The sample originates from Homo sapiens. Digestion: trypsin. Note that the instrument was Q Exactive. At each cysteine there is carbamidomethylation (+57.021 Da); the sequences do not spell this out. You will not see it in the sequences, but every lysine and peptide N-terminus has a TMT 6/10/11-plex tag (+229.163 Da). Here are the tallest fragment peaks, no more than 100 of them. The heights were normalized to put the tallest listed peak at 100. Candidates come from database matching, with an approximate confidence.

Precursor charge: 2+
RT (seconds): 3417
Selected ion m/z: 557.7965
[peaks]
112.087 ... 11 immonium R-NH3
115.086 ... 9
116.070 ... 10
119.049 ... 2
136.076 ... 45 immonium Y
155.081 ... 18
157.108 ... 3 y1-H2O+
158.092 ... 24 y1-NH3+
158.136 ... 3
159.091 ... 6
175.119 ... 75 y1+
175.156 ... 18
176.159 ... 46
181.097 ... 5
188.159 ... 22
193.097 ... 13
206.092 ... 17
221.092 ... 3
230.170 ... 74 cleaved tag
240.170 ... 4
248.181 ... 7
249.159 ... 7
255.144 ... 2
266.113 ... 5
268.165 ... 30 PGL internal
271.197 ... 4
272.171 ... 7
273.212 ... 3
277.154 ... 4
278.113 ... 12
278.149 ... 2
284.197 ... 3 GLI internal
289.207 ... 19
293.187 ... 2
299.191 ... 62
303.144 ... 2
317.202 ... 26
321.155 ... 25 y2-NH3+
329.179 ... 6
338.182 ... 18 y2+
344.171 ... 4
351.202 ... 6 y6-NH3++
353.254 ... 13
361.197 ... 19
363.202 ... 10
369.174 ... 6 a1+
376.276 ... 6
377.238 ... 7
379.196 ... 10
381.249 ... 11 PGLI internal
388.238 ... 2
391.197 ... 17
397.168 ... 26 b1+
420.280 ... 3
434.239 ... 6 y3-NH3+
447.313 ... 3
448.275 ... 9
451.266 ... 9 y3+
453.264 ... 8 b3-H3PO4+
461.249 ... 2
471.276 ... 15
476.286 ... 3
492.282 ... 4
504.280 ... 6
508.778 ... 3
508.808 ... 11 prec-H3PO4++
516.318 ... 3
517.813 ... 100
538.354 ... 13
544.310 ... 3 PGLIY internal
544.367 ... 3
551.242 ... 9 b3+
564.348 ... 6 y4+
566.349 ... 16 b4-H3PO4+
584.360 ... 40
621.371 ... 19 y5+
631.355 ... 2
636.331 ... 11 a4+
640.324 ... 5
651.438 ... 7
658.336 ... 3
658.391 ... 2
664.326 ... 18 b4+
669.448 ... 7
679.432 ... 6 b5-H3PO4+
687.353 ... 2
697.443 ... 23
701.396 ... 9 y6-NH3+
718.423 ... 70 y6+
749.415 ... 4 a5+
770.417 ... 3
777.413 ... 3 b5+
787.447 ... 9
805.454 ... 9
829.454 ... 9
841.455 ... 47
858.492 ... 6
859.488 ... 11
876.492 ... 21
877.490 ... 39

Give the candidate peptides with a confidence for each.
- S[Phospho]PGLIYR 0.99

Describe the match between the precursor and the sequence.
Calculated m/z: 557.7966; error: -0.2 ppm.

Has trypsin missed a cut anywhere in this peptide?
Zero.